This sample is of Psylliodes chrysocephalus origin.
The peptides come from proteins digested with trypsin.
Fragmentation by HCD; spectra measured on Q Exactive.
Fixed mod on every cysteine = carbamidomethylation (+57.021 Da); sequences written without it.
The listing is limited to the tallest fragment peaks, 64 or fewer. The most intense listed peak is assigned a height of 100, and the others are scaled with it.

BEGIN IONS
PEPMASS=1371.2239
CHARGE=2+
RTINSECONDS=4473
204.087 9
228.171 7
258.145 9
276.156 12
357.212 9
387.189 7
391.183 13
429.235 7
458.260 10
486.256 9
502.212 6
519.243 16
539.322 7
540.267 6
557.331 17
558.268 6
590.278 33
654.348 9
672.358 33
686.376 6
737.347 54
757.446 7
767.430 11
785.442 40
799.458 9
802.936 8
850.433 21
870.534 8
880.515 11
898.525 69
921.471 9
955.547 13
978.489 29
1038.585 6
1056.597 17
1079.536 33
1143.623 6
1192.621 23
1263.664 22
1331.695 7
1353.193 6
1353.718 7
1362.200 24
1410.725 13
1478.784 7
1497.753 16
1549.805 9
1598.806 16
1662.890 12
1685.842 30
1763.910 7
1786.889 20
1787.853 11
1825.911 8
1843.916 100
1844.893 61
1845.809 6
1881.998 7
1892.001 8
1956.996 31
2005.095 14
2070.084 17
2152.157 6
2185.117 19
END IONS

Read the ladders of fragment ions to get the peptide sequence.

The precursor has m/z 1371.2239 and charge 2+, which gives a neutral mass of 2740.433 Da.

Reading the y ions from the C-terminus, with water plus a proton (19.018) as the start:
y2 276.156: +257.138 = a mass that would fit E + K, or R + T
y3 391.183: +115.027 = D
y4 519.243: +128.060 = Q
y5 590.278: +71.035 = A
y6 737.347: +147.069 = F
y7 850.433: +113.086 = L/I
y8 921.471: +71.038 = A
y9 978.489: +57.018 = G
y10 1079.536: +101.047 = T
y11 1192.621: +113.085 = L/I
y12 1263.664: +71.043 = A
y13 1410.725: +147.061 = F
y14 1497.753: +87.028 = S
y15 1598.806: +101.053 = T
y16 1685.842: +87.036 = S
y17 1786.889: +101.047 = T
y18 1843.916: +57.027 = G
y19 1956.996: +113.080 = L/I
y20 2070.084: +113.088 = L/I
y21 2185.117: +115.033 = D
Difference between MH+ and the last y ion: 556.32 = a stretch that the mass alone does not identify

b series, reading in from the N-terminus, initial value a proton (1.007):
b2 228.171: +227.164 = a mass that would fit K + V
b3 357.212: +129.041 = E
b4 458.260: +101.048 = T
b5 557.331: +99.071 = V
b6 672.358: +115.027 = D
b7 785.442: +113.084 = L/I
b8 898.525: +113.083 = L/I
b9 955.547: +57.022 = G
b10 1056.597: +101.050 = T
b11 1143.623: +87.026 = S
b13 1331.695: +188.072 = a mass that would fit G + M, or S + T
b15 1549.805: +218.110 = a mass that would fit A + F
b16 1662.890: +113.085 = L/I
b? 1892.001: +229.111 = a mass that would fit Q + T
b? 2005.095: +113.094 = L/I
b? 2152.157: +147.062 = F

So far the sequence reads [227.164]ETVDLLGTSTSFALTGALFAQD[257.138], with masses in place of the unread parts. I and L are not distinguished.

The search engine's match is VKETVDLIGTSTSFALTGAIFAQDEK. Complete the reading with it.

VK weighs 227.163, for the gap of 227.164.
EK weighs 257.138, for the gap of 257.138.
Total: 2740.417 Da calculated, 2740.433 Da from the precursor.

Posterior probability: 0.90
Identified fragments: 276.156 (y2) | 391.183 (y3) | 519.243 (y4) | 590.278 (y5) | 737.347 (y6) | 850.433 (y7) | 921.471 (y8) | 978.489 (y9) | 1079.536 (y10) | 1192.621 (y11) | 1263.664 (y12) | 1410.725 (y13) | 1497.753 (y14) | 1598.806 (y15) | 1685.842 (y16) | 1786.889 (y17) | 1843.916 (y18) | 1956.996 (y19) | 2070.084 (y20) | 2185.117 (y21) | 228.171 (b2) | 357.212 (b3) | 458.260 (b4) | 557.331 (b5) | 672.358 (b6) | 785.442 (b7) | 898.525 (b8) | 955.547 (b9) | 1056.597 (b10) | 1143.623 (b11) | 1331.695 (b13) | 1478.784 (b14) | 1549.805 (b15) | 1662.890 (b16) | 1892.001 (b19) | 2005.095 (b20) | 2152.157 (b21) | 258.145 (y2-18) | 502.212 (y4-17) | 1825.911 (y18-18) | 539.322 (b5-18) | 654.348 (b6-18) | 767.430 (b7-18) | 880.515 (b8-18) | 1038.585 (b10-18) | 757.446 (a7) | 870.534 (a8) | 1362.200 (precursor-18^2+) | 429.235 (internal TVDL)